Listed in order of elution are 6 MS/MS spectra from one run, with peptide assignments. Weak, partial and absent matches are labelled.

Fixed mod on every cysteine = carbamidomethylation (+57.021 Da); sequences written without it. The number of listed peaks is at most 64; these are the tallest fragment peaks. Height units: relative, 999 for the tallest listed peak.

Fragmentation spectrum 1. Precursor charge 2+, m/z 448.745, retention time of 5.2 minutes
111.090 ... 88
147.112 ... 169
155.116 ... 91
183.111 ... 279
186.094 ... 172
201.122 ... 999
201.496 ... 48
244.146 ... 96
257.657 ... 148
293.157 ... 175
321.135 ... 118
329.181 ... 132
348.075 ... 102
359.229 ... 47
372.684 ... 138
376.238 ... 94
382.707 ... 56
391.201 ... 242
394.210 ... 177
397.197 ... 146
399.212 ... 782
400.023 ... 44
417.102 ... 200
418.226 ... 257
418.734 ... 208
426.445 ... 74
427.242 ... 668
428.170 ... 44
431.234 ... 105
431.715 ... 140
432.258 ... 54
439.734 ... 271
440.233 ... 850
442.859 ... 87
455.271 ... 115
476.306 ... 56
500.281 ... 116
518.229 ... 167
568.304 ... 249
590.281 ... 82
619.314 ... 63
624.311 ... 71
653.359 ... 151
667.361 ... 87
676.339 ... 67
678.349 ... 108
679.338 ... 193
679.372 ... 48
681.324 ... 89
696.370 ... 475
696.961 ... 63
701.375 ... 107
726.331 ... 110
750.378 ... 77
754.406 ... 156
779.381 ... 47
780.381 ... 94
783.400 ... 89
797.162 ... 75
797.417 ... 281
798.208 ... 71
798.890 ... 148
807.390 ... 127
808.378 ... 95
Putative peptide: VTQK(+43.01)SYK
Reliability: tentative
Other contenders: VTQKSYK(+43.01) - speculative
The fragments leave the site open.
Species: Homo sapiens
Identified fragments, assuming the first:
111.090 ... 88 = unknown
147.112 ... 169 = y(1)
155.116 ... 91 = unknown
183.111 ... 279 = b(2)-18
186.094 ... 172 = unknown
201.122 ... 999 = b(2)
201.496 ... 48 = unknown
244.146 ... 96 = unknown
257.657 ... 148 = unknown
293.157 ... 175 = unknown
321.135 ... 118 = unknown
329.181 ... 132 = b(3)
348.075 ... 102 = unknown
359.229 ... 47 = unknown
372.684 ... 138 = unknown
376.238 ... 94 = unknown
382.707 ... 56 = unknown
391.201 ... 242 = unknown
394.210 ... 177 = unknown
397.197 ... 146 = unknown
399.212 ... 782 = y(6)^2+
400.023 ... 44 = unknown
417.102 ... 200 = unknown
418.226 ... 257 = unknown
418.734 ... 208 = unknown
426.445 ... 74 = unknown
427.242 ... 668 = unknown
428.170 ... 44 = unknown
431.234 ... 105 = unknown
431.715 ... 140 = unknown
432.258 ... 54 = unknown
439.734 ... 271 = prec-18^2+
440.233 ... 850 = prec-17^2+
442.859 ... 87 = unknown
455.271 ... 115 = unknown
476.306 ... 56 = unknown
500.281 ... 116 = b(4)
518.229 ... 167 = unknown
568.304 ... 249 = y(4)
590.281 ... 82 = unknown
619.314 ... 63 = unknown
624.311 ... 71 = unknown
653.359 ... 151 = unknown
667.361 ... 87 = unknown
676.339 ... 67 = unknown
678.349 ... 108 = y(5)-18
679.338 ... 193 = y(5)-17
679.372 ... 48 = unknown
681.324 ... 89 = unknown
696.370 ... 475 = y(5)
696.961 ... 63 = unknown
701.375 ... 107 = unknown
726.331 ... 110 = unknown
750.378 ... 77 = b(6)
754.406 ... 156 = unknown
779.381 ... 47 = unknown
780.381 ... 94 = y(6)-17
783.400 ... 89 = unknown
797.162 ... 75 = unknown
797.417 ... 281 = y(6)
798.208 ... 71 = unknown
798.890 ... 148 = unknown
807.390 ... 127 = unknown
808.378 ... 95 = unknown

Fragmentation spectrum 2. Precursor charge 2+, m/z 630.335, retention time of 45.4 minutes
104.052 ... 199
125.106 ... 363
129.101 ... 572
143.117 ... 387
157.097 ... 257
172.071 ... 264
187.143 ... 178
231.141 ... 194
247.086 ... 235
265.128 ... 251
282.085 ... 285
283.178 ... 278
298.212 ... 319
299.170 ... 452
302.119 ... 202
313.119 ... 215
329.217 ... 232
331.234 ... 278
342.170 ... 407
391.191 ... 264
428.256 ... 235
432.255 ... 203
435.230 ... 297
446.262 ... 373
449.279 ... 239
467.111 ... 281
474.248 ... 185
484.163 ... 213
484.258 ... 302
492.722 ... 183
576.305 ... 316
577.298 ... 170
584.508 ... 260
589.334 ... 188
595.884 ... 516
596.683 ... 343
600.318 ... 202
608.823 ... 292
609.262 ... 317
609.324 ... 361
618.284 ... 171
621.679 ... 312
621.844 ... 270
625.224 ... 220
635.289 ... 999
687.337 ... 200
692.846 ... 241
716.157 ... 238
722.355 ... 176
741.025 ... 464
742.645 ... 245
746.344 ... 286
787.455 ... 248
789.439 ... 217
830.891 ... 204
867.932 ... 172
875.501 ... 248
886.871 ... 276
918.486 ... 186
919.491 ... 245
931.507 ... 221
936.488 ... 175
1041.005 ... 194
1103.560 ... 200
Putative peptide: (+43.01)-LGQMLVEDIAK
Reliability: tentative
Other contenders: none
Identified fragments:
104.052 ... 199 = M immonium
125.106 ... 363 = unknown
129.101 ... 572 = a(1)
143.117 ... 387 = unknown
157.097 ... 257 = b(1)
172.071 ... 264 = unknown
187.143 ... 178 = unknown
231.141 ... 194 = unknown
247.086 ... 235 = unknown
265.128 ... 251 = unknown
282.085 ... 285 = unknown
283.178 ... 278 = unknown
298.212 ... 319 = unknown
299.170 ... 452 = unknown
302.119 ... 202 = unknown
313.119 ... 215 = unknown
329.217 ... 232 = unknown
331.234 ... 278 = y(3)
342.170 ... 407 = unknown
391.191 ... 264 = unknown
428.256 ... 235 = y(4)-18
432.255 ... 203 = unknown
435.230 ... 297 = unknown
446.262 ... 373 = y(4)
449.279 ... 239 = unknown
467.111 ... 281 = unknown
474.248 ... 185 = unknown
484.163 ... 213 = unknown
484.258 ... 302 = unknown
492.722 ... 183 = unknown
576.305 ... 316 = unknown
577.298 ... 170 = unknown
584.508 ... 260 = unknown
589.334 ... 188 = unknown
595.884 ... 516 = unknown
596.683 ... 343 = unknown
600.318 ... 202 = unknown
608.823 ... 292 = unknown
609.262 ... 317 = unknown
609.324 ... 361 = unknown
618.284 ... 171 = unknown
621.679 ... 312 = unknown
621.844 ... 270 = unknown
625.224 ... 220 = unknown
635.289 ... 999 = unknown
687.337 ... 200 = unknown
692.846 ... 241 = unknown
716.157 ... 238 = unknown
722.355 ... 176 = unknown
741.025 ... 464 = unknown
742.645 ... 245 = unknown
746.344 ... 286 = unknown
787.455 ... 248 = y(7)
789.439 ... 217 = unknown
830.891 ... 204 = unknown
867.932 ... 172 = unknown
875.501 ... 248 = unknown
886.871 ... 276 = unknown
918.486 ... 186 = y(8)
919.491 ... 245 = unknown
931.507 ... 221 = unknown
936.488 ... 175 = unknown
1041.005 ... 194 = unknown
1103.560 ... 200 = y(10)

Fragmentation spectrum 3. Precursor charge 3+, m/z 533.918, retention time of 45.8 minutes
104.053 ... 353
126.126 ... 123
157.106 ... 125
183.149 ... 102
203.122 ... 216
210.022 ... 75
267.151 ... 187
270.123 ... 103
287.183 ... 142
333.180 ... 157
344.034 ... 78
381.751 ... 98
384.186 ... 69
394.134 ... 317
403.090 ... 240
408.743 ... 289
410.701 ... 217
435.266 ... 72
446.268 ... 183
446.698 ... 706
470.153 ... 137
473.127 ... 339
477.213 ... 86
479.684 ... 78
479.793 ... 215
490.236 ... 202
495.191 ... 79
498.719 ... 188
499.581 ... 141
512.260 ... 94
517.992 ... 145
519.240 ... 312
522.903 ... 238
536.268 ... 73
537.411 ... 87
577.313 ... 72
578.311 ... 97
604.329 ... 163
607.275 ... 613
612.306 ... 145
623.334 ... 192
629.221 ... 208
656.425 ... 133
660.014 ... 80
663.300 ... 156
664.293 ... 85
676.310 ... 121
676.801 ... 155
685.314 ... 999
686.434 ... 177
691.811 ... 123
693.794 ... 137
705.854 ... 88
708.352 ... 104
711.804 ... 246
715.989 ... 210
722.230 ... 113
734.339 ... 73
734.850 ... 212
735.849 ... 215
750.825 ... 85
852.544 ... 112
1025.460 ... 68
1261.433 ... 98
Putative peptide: MVGVPAALDMMLTGR, carrying a calcium ion in place of two protons (+37.947 Da) at an undetermined site
Reliability: tentative
Other contenders: none
Identified fragments:
104.053 ... 353 = M immonium
126.126 ... 123 = unknown
157.106 ... 125 = unknown
183.149 ... 102 = unknown
203.122 ... 216 = a(2)
210.022 ... 75 = unknown
267.151 ... 187 = unknown
270.123 ... 103 = b(3)-18
287.183 ... 142 = unknown
333.180 ... 157 = unknown
344.034 ... 78 = unknown
381.751 ... 98 = unknown
384.186 ... 69 = unknown
394.134 ... 317 = unknown
403.090 ... 240 = unknown
408.743 ... 289 = unknown
410.701 ... 217 = unknown
435.266 ... 72 = unknown
446.268 ... 183 = y(4)
446.698 ... 706 = unknown
470.153 ... 137 = unknown
473.127 ... 339 = unknown
477.213 ... 86 = unknown
479.684 ... 78 = unknown
479.793 ... 215 = unknown
490.236 ... 202 = y(14)^3+
495.191 ... 79 = unknown
498.719 ... 188 = unknown
499.581 ... 141 = unknown
512.260 ... 94 = unknown
517.992 ... 145 = unknown
519.240 ... 312 = unknown
522.903 ... 238 = unknown
536.268 ... 73 = unknown
537.411 ... 87 = unknown
577.313 ... 72 = y(5)
578.311 ... 97 = unknown
604.329 ... 163 = unknown
607.275 ... 613 = y(11)^2+
612.306 ... 145 = unknown
623.334 ... 192 = unknown
629.221 ... 208 = unknown
656.425 ... 133 = unknown
660.014 ... 80 = unknown
663.300 ... 156 = unknown
664.293 ... 85 = unknown
676.310 ... 121 = y(13)-18^2+
676.801 ... 155 = y(13)-17^2+
685.314 ... 999 = y(13)^2+
686.434 ... 177 = unknown
691.811 ... 123 = unknown
693.794 ... 137 = unknown
705.854 ... 88 = unknown
708.352 ... 104 = y(6)
711.804 ... 246 = unknown
715.989 ... 210 = unknown
722.230 ... 113 = unknown
734.339 ... 73 = unknown
734.850 ... 212 = y(14)^2+
735.849 ... 215 = unknown
750.825 ... 85 = unknown
852.544 ... 112 = unknown
1025.460 ... 68 = unknown
1261.433 ... 98 = unknown

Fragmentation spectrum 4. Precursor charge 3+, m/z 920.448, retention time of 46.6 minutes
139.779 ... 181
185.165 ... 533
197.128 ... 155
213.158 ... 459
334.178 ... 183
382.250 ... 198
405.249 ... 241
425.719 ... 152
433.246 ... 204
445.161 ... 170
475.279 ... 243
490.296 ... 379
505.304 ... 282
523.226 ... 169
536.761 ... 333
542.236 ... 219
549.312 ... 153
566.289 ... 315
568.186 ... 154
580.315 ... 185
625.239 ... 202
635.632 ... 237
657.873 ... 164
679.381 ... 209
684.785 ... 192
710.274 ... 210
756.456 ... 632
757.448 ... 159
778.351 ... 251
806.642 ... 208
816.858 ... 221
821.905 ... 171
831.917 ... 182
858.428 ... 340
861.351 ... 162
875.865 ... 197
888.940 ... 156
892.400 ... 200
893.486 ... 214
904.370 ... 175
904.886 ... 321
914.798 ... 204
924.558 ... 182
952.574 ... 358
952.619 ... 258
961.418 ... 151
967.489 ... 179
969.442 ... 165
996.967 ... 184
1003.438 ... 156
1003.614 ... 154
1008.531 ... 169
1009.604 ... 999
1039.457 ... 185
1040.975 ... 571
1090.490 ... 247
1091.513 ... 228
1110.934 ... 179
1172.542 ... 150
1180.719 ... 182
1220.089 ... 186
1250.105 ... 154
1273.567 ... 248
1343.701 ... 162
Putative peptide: IVGYFVSGCDPSIM(+15.99)GIGPVPAISGALK and a calcium ion in place of two protons (+37.947 Da), position not fixed by the fragments
Reliability: tentative
Other contenders: none
Identified fragments:
139.779 ... 181 = unknown
185.165 ... 533 = a(2)
197.128 ... 155 = unknown
213.158 ... 459 = b(2)
334.178 ... 183 = unknown
382.250 ... 198 = unknown
405.249 ... 241 = a(4)
425.719 ... 152 = unknown
433.246 ... 204 = b(4)
445.161 ... 170 = unknown
475.279 ... 243 = y(5)
490.296 ... 379 = unknown
505.304 ... 282 = y(11)^2+
523.226 ... 169 = unknown
536.761 ... 333 = unknown
542.236 ... 219 = unknown
549.312 ... 153 = unknown
566.289 ... 315 = unknown
568.186 ... 154 = unknown
580.315 ... 185 = b(5)
625.239 ... 202 = unknown
635.632 ... 237 = unknown
657.873 ... 164 = unknown
679.381 ... 209 = b(6)
684.785 ... 192 = unknown
710.274 ... 210 = unknown
756.456 ... 632 = y(8)
757.448 ... 159 = unknown
778.351 ... 251 = unknown
806.642 ... 208 = unknown
816.858 ... 221 = unknown
821.905 ... 171 = unknown
831.917 ... 182 = unknown
858.428 ... 340 = unknown
861.351 ... 162 = unknown
875.865 ... 197 = unknown
888.940 ... 156 = y(18)^2+
892.400 ... 200 = unknown
893.486 ... 214 = unknown
904.370 ... 175 = unknown
904.886 ... 321 = unknown
914.798 ... 204 = unknown
924.558 ... 182 = unknown
952.574 ... 358 = y(10)
952.619 ... 258 = unknown
961.418 ... 151 = unknown
967.489 ... 179 = unknown
969.442 ... 165 = unknown
996.967 ... 184 = unknown
1003.438 ... 156 = unknown
1003.614 ... 154 = unknown
1008.531 ... 169 = unknown
1009.604 ... 999 = y(11)
1039.457 ... 185 = unknown
1040.975 ... 571 = y(21)^2+
1090.490 ... 247 = unknown
1091.513 ... 228 = unknown
1110.934 ... 179 = unknown
1172.542 ... 150 = unknown
1180.719 ... 182 = unknown
1220.089 ... 186 = unknown
1250.105 ... 154 = unknown
1273.567 ... 248 = unknown
1343.701 ... 162 = unknown

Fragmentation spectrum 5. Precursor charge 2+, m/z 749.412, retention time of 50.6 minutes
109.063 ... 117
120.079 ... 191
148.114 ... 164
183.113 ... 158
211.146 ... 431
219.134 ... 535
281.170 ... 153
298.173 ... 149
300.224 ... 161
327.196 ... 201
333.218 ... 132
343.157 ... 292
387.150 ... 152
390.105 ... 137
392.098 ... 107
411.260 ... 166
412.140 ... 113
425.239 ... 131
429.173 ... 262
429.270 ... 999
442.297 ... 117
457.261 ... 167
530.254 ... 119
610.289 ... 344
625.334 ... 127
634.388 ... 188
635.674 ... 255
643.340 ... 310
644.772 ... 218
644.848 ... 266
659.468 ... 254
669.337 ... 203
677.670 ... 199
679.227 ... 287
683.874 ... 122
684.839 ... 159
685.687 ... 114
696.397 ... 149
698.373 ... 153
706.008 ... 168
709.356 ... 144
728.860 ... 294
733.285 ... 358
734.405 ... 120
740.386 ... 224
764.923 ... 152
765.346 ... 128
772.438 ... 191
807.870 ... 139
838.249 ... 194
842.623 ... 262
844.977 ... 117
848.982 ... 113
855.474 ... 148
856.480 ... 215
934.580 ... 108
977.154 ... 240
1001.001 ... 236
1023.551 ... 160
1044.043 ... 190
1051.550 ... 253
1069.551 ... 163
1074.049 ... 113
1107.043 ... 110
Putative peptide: LLTEWPDTIPLSL
Reliability: fair
Other contenders: none
Identified fragments:
109.063 ... 117 = unknown
120.079 ... 191 = unknown
148.114 ... 164 = unknown
183.113 ... 158 = unknown
211.146 ... 431 = unknown
219.134 ... 535 = y(2)
281.170 ... 153 = unknown
298.173 ... 149 = int(PLS)
300.224 ... 161 = a(3)
327.196 ... 201 = unknown
333.218 ... 132 = unknown
343.157 ... 292 = unknown
387.150 ... 152 = unknown
390.105 ... 137 = unknown
392.098 ... 107 = unknown
411.260 ... 166 = y(4)-18
412.140 ... 113 = unknown
425.239 ... 131 = unknown
429.173 ... 262 = unknown
429.270 ... 999 = y(4)
442.297 ... 117 = unknown
457.261 ... 167 = b(4)
530.254 ... 119 = int(LTEW)
610.289 ... 344 = unknown
625.334 ... 127 = b(5)-18
634.388 ... 188 = unknown
635.674 ... 255 = unknown
643.340 ... 310 = b(5)
644.772 ... 218 = unknown
644.848 ... 266 = unknown
659.468 ... 254 = unknown
669.337 ... 203 = unknown
677.670 ... 199 = unknown
679.227 ... 287 = unknown
683.874 ... 122 = unknown
684.839 ... 159 = unknown
685.687 ... 114 = unknown
696.397 ... 149 = unknown
698.373 ... 153 = unknown
706.008 ... 168 = unknown
709.356 ... 144 = unknown
728.860 ... 294 = unknown
733.285 ... 358 = unknown
734.405 ... 120 = unknown
740.386 ... 224 = b(6)
764.923 ... 152 = unknown
765.346 ... 128 = unknown
772.438 ... 191 = unknown
807.870 ... 139 = unknown
838.249 ... 194 = unknown
842.623 ... 262 = unknown
844.977 ... 117 = unknown
848.982 ... 113 = unknown
855.474 ... 148 = y(8)
856.480 ... 215 = unknown
934.580 ... 108 = unknown
977.154 ... 240 = unknown
1001.001 ... 236 = unknown
1023.551 ... 160 = y(9)-18
1044.043 ... 190 = unknown
1051.550 ... 253 = b(9)-18
1069.551 ... 163 = b(9)
1074.049 ... 113 = unknown
1107.043 ... 110 = unknown

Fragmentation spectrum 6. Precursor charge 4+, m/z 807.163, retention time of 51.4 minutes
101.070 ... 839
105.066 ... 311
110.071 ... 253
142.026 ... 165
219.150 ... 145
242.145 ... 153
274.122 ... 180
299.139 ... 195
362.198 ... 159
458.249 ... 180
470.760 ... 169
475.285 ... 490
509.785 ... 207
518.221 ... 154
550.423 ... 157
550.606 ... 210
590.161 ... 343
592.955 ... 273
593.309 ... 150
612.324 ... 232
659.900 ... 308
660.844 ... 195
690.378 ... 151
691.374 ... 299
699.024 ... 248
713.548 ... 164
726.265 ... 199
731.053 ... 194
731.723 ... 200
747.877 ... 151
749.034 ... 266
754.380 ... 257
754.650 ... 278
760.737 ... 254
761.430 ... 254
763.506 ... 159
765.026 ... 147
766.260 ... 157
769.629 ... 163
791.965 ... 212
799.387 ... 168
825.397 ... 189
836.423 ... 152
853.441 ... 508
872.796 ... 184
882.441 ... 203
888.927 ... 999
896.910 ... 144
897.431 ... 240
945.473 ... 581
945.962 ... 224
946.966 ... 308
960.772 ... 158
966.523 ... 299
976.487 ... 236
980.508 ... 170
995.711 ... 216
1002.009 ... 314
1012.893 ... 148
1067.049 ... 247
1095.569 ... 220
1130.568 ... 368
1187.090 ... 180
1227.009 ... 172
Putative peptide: ESWHGKPLPK(+43.01)NMAEQIIQEIYSQIQSK
Reliability: speculative
Other contenders: (+43.01)-ESWHGKPLPKNMAEQIIQEIYSQIQSK - speculative
The fragments leave the site open.
Identified fragments, assuming the first:
101.070 ... 839 = Q immonium
105.066 ... 311 = unknown
110.071 ... 253 = H immonium
142.026 ... 165 = unknown
219.150 ... 145 = unknown
242.145 ... 153 = unknown
274.122 ... 180 = unknown
299.139 ... 195 = unknown
362.198 ... 159 = y(3)
458.249 ... 180 = unknown
470.760 ... 169 = unknown
475.285 ... 490 = y(4)
509.785 ... 207 = unknown
518.221 ... 154 = unknown
550.423 ... 157 = unknown
550.606 ... 210 = unknown
590.161 ... 343 = unknown
592.955 ... 273 = b(15)^3+
593.309 ... 150 = b(10)-18^2+
612.324 ... 232 = y(10)^2+
659.900 ... 308 = unknown
660.844 ... 195 = unknown
690.378 ... 151 = y(6)
691.374 ... 299 = unknown
699.024 ... 248 = unknown
713.548 ... 164 = unknown
726.265 ... 199 = unknown
731.053 ... 194 = unknown
731.723 ... 200 = unknown
747.877 ... 151 = unknown
749.034 ... 266 = unknown
754.380 ... 257 = unknown
754.650 ... 278 = unknown
760.737 ... 254 = unknown
761.430 ... 254 = unknown
763.506 ... 159 = unknown
765.026 ... 147 = unknown
766.260 ... 157 = unknown
769.629 ... 163 = unknown
791.965 ... 212 = unknown
799.387 ... 168 = unknown
825.397 ... 189 = unknown
836.423 ... 152 = y(7)-17
853.441 ... 508 = y(7)
872.796 ... 184 = unknown
882.441 ... 203 = unknown
888.927 ... 999 = b(15)^2+
896.910 ... 144 = unknown
897.431 ... 240 = unknown
945.473 ... 581 = b(16)^2+
945.962 ... 224 = unknown
946.966 ... 308 = unknown
960.772 ... 158 = unknown
966.523 ... 299 = y(8)
976.487 ... 236 = unknown
980.508 ... 170 = unknown
995.711 ... 216 = unknown
1002.009 ... 314 = b(17)^2+
1012.893 ... 148 = unknown
1067.049 ... 247 = unknown
1095.569 ... 220 = y(9)
1130.568 ... 368 = b(19)^2+
1187.090 ... 180 = b(20)^2+
1227.009 ... 172 = unknown

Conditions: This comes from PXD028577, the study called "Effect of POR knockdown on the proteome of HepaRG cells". Taxon: Homo sapiens. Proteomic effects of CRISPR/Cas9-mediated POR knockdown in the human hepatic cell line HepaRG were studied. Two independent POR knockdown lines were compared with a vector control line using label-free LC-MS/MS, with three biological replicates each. Sample details: strain: HepaRG; material: differentiated HepaRG cells; genotype: vector control. Proteolysis: trypsin. The measurements were made on 6550 iFunnel Q-TOF LC/MS.